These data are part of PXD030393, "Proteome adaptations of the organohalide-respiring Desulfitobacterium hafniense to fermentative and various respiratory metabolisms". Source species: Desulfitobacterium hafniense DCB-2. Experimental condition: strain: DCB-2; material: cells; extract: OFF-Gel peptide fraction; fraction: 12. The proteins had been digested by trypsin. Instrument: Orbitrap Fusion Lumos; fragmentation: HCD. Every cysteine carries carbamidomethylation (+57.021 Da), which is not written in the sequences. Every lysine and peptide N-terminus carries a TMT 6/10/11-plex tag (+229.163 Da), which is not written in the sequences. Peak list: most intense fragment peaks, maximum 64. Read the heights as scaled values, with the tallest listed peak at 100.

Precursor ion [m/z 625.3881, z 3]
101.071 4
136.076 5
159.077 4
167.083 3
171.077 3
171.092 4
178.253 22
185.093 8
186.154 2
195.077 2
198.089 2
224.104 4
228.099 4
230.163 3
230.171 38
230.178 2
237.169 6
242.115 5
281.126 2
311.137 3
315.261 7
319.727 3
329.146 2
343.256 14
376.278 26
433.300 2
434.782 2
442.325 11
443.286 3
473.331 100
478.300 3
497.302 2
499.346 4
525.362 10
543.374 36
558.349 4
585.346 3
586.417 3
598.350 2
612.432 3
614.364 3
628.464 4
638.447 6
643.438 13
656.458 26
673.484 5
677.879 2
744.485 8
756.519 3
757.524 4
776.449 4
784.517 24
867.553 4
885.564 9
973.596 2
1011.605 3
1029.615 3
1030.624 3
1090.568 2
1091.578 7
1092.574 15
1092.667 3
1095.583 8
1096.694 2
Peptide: IVTLQTSGTTGLPK
Estimated probability: 99%
Precursor error: +7.2 ppm
Bond coverage: 12 of 13
Species: Desulfitobacterium hafniense
Peak identities:
- y1, 376.278
- y2, 473.331
- y2++, 237.169
- y3, 586.417
- y4, 643.438
- y5, 744.485
- b1, 343.256
- b2, 442.325
- b3, 543.374
- b4, 656.458
- b5, 784.517
- b6, 885.564
- b8, 1029.615
- b3-H2O, 525.362
- b4-H2O, 638.447
- b6-H2O, 867.553
- b8-H2O, 1011.605
- a1, 315.261
- a4, 628.464
- a5, 756.519
- int GT, 159.077
- immonium Q, 101.071
- whole tag, 230.171
- b8 iso1, 1030.624